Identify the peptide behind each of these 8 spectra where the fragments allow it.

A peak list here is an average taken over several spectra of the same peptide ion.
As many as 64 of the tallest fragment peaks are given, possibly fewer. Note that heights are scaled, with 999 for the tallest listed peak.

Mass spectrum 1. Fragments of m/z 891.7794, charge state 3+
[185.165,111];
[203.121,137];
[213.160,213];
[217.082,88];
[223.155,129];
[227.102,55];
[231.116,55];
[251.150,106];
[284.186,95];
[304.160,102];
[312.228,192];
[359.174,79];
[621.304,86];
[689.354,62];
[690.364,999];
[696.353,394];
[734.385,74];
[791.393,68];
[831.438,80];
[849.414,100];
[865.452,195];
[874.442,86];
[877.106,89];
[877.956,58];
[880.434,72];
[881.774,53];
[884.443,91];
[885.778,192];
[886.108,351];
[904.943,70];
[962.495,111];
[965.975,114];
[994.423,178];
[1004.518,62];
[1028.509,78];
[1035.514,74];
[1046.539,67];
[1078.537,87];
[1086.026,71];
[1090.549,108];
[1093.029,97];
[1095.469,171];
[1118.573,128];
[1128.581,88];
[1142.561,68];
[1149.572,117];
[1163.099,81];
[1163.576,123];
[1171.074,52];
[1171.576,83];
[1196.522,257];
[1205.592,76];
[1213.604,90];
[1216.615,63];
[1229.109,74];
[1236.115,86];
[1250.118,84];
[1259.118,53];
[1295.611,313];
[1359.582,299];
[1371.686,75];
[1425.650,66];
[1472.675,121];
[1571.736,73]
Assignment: MVQLDRYSVSDMINRGGTFLGSAR
Confidence: confident
Protein: ATP-dependent 6-phosphofructokinase isozyme 1 (pfkA, P0A796); Taxon: Escherichia coli
Ion assignments:
ion	m/z
y13^2+	690.364
prec-NH3^3+	886.108
y9	865.452
prec-H2O^3+	885.778
a2	203.121
y11-NH3	1118.573
y21-NH3^2+	1149.572
y18^2+	965.975
y20-NH3^2+	1093.029
y17^2+	884.443
y22-NH3^2+	1213.604
b23^2+	1250.118
b21^2+ 13C	1171.576
b3	359.174
b22-H2O^2+	1205.592
y7-NH3	734.385
y19-NH3^2+	1035.514
b19^2+	1086.026
b15^2+	904.943
y15^2+	791.393
b20^2+	1142.561
b12	1425.650
y10-NH3	1004.518
b2	231.116
b21^2+	1171.074

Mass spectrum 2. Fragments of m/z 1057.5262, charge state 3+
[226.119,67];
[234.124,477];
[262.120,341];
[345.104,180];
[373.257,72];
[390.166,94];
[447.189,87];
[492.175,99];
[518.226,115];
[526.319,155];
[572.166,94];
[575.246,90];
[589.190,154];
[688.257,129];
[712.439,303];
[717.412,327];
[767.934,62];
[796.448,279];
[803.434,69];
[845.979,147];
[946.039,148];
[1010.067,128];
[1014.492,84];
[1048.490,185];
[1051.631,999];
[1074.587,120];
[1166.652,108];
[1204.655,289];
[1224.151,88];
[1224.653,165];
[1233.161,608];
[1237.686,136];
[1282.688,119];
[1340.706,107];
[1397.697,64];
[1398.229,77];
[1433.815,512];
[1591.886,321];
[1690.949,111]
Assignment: NFN[Deamidated]DDVGPYEQSLVGTPVADPNKPLEVVR
Confidence: leaning
Not ruled out: N[Deamidated]FNDDVGPYEQSLVGTPVADPNKPLEVVR - doubtful
Protein: Hydrogenase-2 large chain (hybC, P0ACE0); Taxon: Escherichia coli
Ion assignments (top candidate):
ion	m/z
y9	1051.631
y23^2+	1233.161
y13	1433.815
a2	234.124
b2	262.120
y13^2+	717.412
y15	1591.886
y6	712.439
y22^2+	1204.655
y15^2+	796.448
y23-NH3^2+	1224.653
y9^2+	526.319
b5-H2O	589.190
y18^2+	946.039
y16^2+	845.979
y11	1237.686
b6-H2O	688.257
y19^2+	1010.067
y20^2+	1074.587
y24^2+	1282.688
int PYEQ	518.226
y16	1690.949
y10	1166.652
b4	492.175
int PYE	390.166
y23-H2O^2+	1224.151
int GPYE	447.189
y3	373.257
y14^2+	767.934

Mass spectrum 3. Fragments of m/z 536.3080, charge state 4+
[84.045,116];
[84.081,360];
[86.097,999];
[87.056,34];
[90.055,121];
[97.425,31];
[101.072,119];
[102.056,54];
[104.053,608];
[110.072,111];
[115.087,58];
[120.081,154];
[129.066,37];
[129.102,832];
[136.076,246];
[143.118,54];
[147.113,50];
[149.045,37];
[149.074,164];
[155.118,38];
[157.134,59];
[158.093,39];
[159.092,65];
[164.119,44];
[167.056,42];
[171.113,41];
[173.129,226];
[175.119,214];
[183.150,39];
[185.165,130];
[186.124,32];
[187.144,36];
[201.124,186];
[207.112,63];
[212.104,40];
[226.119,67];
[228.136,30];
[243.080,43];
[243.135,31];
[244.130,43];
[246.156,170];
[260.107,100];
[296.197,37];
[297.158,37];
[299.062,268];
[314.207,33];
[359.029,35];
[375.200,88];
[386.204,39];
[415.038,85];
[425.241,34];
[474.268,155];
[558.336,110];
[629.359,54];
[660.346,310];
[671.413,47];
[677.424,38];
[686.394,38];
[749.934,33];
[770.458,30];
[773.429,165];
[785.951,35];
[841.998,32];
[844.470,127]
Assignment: MQTVLAKIVADKAIWVEAR
Confidence: confident
Protein: Tryptophan biosynthesis protein TrpCF (trpC, P00909); Taxon: Escherichia coli
Ion assignments:
ion	m/z
imm. L/I	86.097
imm. M	104.053
imm. K-NH3	84.081
y5	660.346
int TV-CO	173.129
y1	175.119
int TV	201.124
y2	246.156
y6	773.429
y4	474.268
y7	844.470
imm. Q	101.072
imm. E-H2O	84.045
b2	260.107
y3	375.200
imm. W	159.092
imm. E	102.056
y11^2+	629.359
int VA-CO	143.118
int DK	244.130
b2-NH3	243.080
int VA	171.113
int ADKA	386.204
y1-NH3	158.093
int TVL-H2O	296.197
int TVL	314.207
y13^2+	749.934
y15^2+	841.998

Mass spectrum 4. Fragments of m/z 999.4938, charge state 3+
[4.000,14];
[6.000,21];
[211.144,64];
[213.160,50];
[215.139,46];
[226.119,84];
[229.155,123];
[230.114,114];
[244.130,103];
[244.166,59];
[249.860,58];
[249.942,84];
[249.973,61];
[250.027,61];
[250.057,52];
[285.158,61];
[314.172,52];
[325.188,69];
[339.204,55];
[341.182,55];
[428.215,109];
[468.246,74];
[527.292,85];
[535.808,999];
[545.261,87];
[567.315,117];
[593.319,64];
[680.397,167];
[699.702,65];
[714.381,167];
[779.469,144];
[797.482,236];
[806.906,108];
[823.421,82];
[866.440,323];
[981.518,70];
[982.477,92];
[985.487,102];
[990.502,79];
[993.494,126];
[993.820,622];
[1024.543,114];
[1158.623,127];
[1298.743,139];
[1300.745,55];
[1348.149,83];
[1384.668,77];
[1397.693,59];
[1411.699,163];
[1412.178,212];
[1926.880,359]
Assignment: NAVDEEIERLSQPGGSEDQRLNALAER
Confidence: tentative
Ion assignments:
ion	m/z
y9^2+	535.808
prec-NH3^3+	993.820
b18	1926.880
b26^2+ 13C	1412.178
b26^2+	1411.699
prec-H2O^3+	993.494
y15^2+	806.906
y9-NH3^2+	527.292
int QP	226.119
y24-NH3^2+	1348.149
b12	1384.668
y10^2+	593.319
b3	285.158
y25-NH3^2+	1397.693
int LAE	314.172

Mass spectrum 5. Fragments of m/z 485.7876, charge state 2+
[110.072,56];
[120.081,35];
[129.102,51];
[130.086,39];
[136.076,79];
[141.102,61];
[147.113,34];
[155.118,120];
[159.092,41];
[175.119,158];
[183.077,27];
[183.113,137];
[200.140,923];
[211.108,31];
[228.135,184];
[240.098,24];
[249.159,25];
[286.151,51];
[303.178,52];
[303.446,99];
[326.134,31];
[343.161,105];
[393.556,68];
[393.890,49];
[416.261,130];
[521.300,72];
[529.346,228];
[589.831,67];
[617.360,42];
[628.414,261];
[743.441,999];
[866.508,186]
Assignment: NIDVLIQR
Confidence: confident
Protein: Poly-beta-1,6-N-acetyl-D-glucosamine N-deacetylase (pgaB, P75906); Taxon: Escherichia coli
Ion assignments:
ion	m/z
y6	743.441
a2	200.140
y5	628.414
y4	529.346
b2	228.135
y1	175.119
y3	416.261
b3	343.161
y2	303.178
y2-NH3	286.151
b2-NH3	211.108
b3-NH3	326.134

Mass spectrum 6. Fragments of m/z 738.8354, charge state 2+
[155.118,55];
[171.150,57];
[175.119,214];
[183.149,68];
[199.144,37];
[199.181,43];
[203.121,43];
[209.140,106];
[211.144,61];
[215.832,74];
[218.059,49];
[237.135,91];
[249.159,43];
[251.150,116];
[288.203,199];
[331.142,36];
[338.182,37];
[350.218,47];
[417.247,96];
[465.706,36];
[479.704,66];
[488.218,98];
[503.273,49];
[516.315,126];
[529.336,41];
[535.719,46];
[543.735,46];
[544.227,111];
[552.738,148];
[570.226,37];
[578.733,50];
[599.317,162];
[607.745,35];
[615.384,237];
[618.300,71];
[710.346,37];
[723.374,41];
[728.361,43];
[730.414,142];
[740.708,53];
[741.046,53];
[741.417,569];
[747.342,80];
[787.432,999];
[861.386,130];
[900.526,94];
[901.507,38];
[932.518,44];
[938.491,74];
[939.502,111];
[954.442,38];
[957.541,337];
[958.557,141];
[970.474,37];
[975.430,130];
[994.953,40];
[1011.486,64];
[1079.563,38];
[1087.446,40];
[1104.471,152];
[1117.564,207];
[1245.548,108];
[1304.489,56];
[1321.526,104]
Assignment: N[Deamidated]N[Deamidated]EC[Carbamidomethyl]GIGDVVEIR
Confidence: confident
Protein: Small ribosomal subunit protein uS17 (rpsQ, P0AG63); Taxon: Escherichia coli
Ion assignments:
ion	m/z
y7	787.432
y9	957.541
y5	615.384
y1	175.119
y10	1117.564
y2	288.203
y6	730.414
y9 13C	958.557
y4	516.315
y3	417.247
y8	900.526
int VV-CO	171.150
int C[Carbamidomethyl]G	218.059
int VV	199.144
int C[Carbamidomethyl]GI	331.142

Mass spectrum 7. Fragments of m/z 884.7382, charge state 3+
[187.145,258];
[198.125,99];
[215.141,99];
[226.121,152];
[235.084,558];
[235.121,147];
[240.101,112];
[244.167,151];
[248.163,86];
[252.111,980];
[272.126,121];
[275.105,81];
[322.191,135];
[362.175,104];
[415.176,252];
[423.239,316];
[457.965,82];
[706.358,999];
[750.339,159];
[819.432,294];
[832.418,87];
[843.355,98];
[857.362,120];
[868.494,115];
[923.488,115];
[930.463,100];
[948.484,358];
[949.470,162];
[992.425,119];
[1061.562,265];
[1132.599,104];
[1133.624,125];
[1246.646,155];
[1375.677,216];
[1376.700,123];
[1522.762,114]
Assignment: NHYEYEVGHFEN[Deamidated]ALEIPADTFR
Confidence: confident
Protein: tRNA uridine(34) hydroxylase (trhO, P24188); Taxon: Escherichia coli
Ion assignments:
ion	m/z
y6	706.358
b2	252.111
b2-NH3	235.084
y8	948.484
y3	423.239
y7	819.432
y9	1061.562
b3	415.176
y2	322.191
y12	1376.700
b8	992.425
y10	1132.599
y8-H2O	930.463

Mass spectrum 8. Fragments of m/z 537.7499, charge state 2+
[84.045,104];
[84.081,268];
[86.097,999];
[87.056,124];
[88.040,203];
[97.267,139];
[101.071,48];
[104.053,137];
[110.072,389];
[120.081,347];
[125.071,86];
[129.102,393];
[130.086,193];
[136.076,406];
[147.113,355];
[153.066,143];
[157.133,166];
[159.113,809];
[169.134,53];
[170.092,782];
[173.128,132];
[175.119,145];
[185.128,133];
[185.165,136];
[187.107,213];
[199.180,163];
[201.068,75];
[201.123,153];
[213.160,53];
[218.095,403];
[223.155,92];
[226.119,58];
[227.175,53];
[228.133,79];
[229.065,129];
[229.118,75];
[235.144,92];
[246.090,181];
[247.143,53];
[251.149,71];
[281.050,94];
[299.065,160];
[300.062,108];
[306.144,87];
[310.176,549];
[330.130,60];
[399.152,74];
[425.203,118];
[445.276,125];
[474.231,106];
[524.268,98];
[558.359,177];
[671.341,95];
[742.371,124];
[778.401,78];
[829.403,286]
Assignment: NMSAFVDYK
Confidence: confident
Protein: Outer membrane porin PhoE (phoE, P02932); Taxon: Escherichia coli
Ion assignments:
ion	m/z
y2	310.176
imm. Y	136.076
a2	218.095
y1-H2O	129.102
y1	147.113
imm. F	120.081
y7	829.403
imm. K-NH3	84.081
imm. D	88.040
y1-NH3	130.086
b2	246.090
imm. M	104.053
b2-NH3	229.065
a1	87.056
y6	742.371
y3	425.203
y4	524.268
y5	671.341
int SAF	306.144

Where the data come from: The sample under study is from Escherichia coli. For these spectra the fragmentation method was HCD.